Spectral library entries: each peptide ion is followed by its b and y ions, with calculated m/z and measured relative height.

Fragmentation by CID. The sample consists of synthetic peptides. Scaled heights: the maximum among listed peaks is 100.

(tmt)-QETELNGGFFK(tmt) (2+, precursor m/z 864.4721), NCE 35
358.229; 37 b1 | 376.276; 77 y1 | 487.271; 60 b2 | 506.295; 2 y7^2 | 523.344; 86 y2 | 570.816; 10 y8^2 | 588.319; 36 b3 | 670.413; 18 y3 | 685.861; 5 y10^2 | 717.362; 100 b4
727.434; 65 y4 | 784.456; 76 y5 | 830.446; 86 b5 | 898.498; 81 y6 | 944.489; 61 b6 | 1001.510; 18 b7 | 1011.582; 69 y7 | 1058.532; 23 b8 | 1140.625; 36 y8 | 1205.600; 61 b9
1241.673; 69 y9 | 1352.668; 47 b10 | 1370.715; 73 y10

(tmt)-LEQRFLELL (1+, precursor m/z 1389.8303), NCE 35
472.297; 6 b2 | 600.355; 6 b3 | 756.457; 14 b4 | 790.482; 4 y6 | 903.525; 5 b5 | 918.541; 72 y7 | 1016.609; 11 b6 | 1047.583; 3 y8 | 1145.652; 100 b7 | 1258.736; 36 b8

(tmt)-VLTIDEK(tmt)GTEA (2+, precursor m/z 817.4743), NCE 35
329.239; 9 b1 | 377.167; 1 y4 | 432.237; 1 y6^2 | 442.323; 11 b2 | 489.751; 1 y7^2 | 543.370; 17 b3 | 546.293; 1 y8^2 | 596.817; 2 y9^2 | 629.395; 23 b7^2 | 653.359; 5 y10^2
656.454; 12 b4 | 657.905; 20 b8^2 | 708.429; 14 b9^2 | 734.425; 13 y5 | 771.481; 48 b5 | 772.950; 100 b10^2 | 863.467; 30 y6 | 900.524; 9 b6 | 978.494; 16 y7 | 1091.578; 7 y8
1192.626; 14 y9 | 1257.782; 1 b7 | 1305.710; 14 y10

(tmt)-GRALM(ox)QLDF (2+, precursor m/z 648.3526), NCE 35
281.113; 1 y2 | 387.728; 3 b5^2 | 443.293; 4 b2 | 451.758; 7 b6^2 | 508.300; 15 b7^2 | 565.813; 100 b8^2 | 627.414; 5 b4 | 774.449; 1 b5 | 902.508; 1 b6 | 1015.592; 1 b7

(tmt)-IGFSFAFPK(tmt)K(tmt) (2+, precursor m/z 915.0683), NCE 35
343.254; 8 b1 | 376.276; 11 y1 | 400.276; 9 b2 | 524.850; 2 y5^2 | 547.344; 13 b3 | 598.384; 3 y6^2 | 634.376; 15 b4 | 641.900; 3 y7^2 | 715.434; 2 y8^2 | 727.434; 12 b9^2
733.534; 5 y2 | 743.945; 12 y9^2 | 781.445; 19 b5 | 830.586; 100 y3 | 852.482; 42 b6 | 977.655; 34 y4 | 999.550; 57 b7 | 1048.692; 24 y5 | 1096.603; 1 b8 | 1195.760; 14 y6
1282.792; 22 y7 | 1429.861; 6 y8 | 1453.861; 10 b9 | 1486.882; 29 y9

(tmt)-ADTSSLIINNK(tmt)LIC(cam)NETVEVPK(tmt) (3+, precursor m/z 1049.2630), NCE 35
376.276; 9 y1 | 416.234; 15 b2 | 473.328; 74 y2 | 517.282; 3 b3 | 572.397; 14 y3 | 604.314; 5 b4 | 691.346; 7 b5 | 701.440; 12 y4 | 800.508; 8 y5 | 804.430; 17 b6
808.475; 25 b11^2 | 865.017; 33 b12^2 | 901.556; 13 y6 | 917.514; 24 b7 | 921.559; 28 b13^2 | 944.553; 6 y12^2 | 1001.574; 15 y13^2 | 1030.598; 12 y7 | 1058.595; 11 y14^2 | 1115.137; 12 y15^2
1123.117; 35 b16^2 | 1144.641; 13 y8 | 1171.680; 11 y16^2 | 1173.641; 25 b17^2 | 1223.175; 25 b18^2 | 1228.222; 4 y17^2 | 1258.684; 5 b10 | 1271.738; 6 y18^2 | 1287.696; 100 b19^2 | 1304.672; 13 y9
1315.254; 5 y19^2 | 1337.230; 82 b20^2 | 1365.777; 23 y20^2 | 1385.757; 2 b21^2 | 1417.756; 7 y10 | 1423.291; 7 y21^2 | 1530.840; 6 y11 | 1615.942; 2 b11 | 1729.026; 2 b12 | 1842.110; 2 b13

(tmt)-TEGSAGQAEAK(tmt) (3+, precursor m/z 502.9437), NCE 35
288.681; 1 y3^2 | 324.200; 5 y4^2 | 331.218; 2 b1 | 376.276; 55 y1 | 388.229; 3 y5^2 | 416.740; 2 y6^2 | 447.313; 100 y2 | 452.258; 8 y7^2 | 460.260; 3 b2 | 495.775; 1 y8^2
517.282; 5 b3 | 524.285; 1 y9^2 | 576.355; 67 y3 | 588.807; 3 y10^2 | 604.314; 4 b4 | 647.393; 46 y4 | 675.351; 6 b5 | 732.373; 7 b6 | 775.451; 2 y5 | 832.473; 2 y6
860.431; 10 b7 | 931.468; 4 b8

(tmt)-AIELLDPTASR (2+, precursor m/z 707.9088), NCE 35
301.207; 3 b1 | 414.291; 3 b2 | 531.289; 98 y5 | 543.334; 8 b3 | 646.315; 1 y6 | 656.418; 6 b4 | 759.400; 1 y7 | 769.502; 6 b5 | 872.484; 3 y8 | 884.529; 100 b6
1001.526; 3 y9 | 1114.610; 3 y10

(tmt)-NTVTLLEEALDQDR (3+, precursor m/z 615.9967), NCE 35
290.146; 5 y2 | 323.661; 1 y5^2 | 344.213; 2 b1 | 418.204; 8 y3 | 423.701; 2 y7^2 | 445.261; 3 b2 | 488.223; 3 y8^2 | 533.231; 36 y4 | 544.329; 10 b3 | 601.307; 100 y10^2
645.377; 9 b4 | 646.315; 22 y5 | 701.365; 4 y12^2 | 717.353; 13 y6 | 751.888; 5 y13^2 | 758.461; 16 b5 | 846.395; 9 y7 | 871.545; 12 b6 | 975.438; 5 y8 | 1000.588; 4 b7
1129.630; 2 b8 | 1200.667; 2 b9

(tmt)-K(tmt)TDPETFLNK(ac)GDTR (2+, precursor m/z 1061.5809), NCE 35
587.428; 6 b1 | 688.476; 3 b2 | 732.363; 2 y6 | 803.503; 100 b3 | 845.448; 2 y7 | 866.488; 3 b11^2 | 924.001; 2 b12^2 | 974.525; 3 b13^2 | 992.516; 2 y8 | 1029.598; 7 b5
1093.564; 5 y9 | 1277.714; 1 b7 | 1319.659; 66 y11 | 1390.798; 1 b8 | 1434.686; 1 y12 | 1504.841; 1 b9 | 1535.734; 3 y13 | 1846.995; 9 b12 | 1948.043; 1 b13

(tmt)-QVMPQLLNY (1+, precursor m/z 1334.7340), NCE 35
457.297; 27 b2 | 588.338; 92 b3 | 685.390; 2 b4 | 747.404; 29 y6 | 813.449; 37 b5 | 878.444; 10 y7 | 926.533; 73 b6 | 977.512; 3 y8 | 1039.617; 100 b7 | 1153.660; 99 b8

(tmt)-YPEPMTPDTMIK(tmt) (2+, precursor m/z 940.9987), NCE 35
376.276; 32 y1 | 393.234; 69 b1 | 467.267; 3 y6^2 | 489.360; 17 y2 | 490.286; 7 b2 | 517.791; 4 y7^2 | 619.329; 60 b3 | 620.400; 25 y3 | 631.838; 24 y9^2 | 716.382; 2 b4
721.448; 92 y4 | 744.886; 15 y11^2 | 836.475; 5 y5 | 847.422; 21 b5 | 933.528; 28 y6 | 948.470; 10 b6 | 1034.575; 21 y7 | 1160.550; 47 b8 | 1165.616; 4 y8 | 1261.597; 7 b9
1262.669; 89 y9 | 1391.711; 3 y10 | 1392.638; 8 b10 | 1488.764; 100 y11 | 1505.722; 13 b11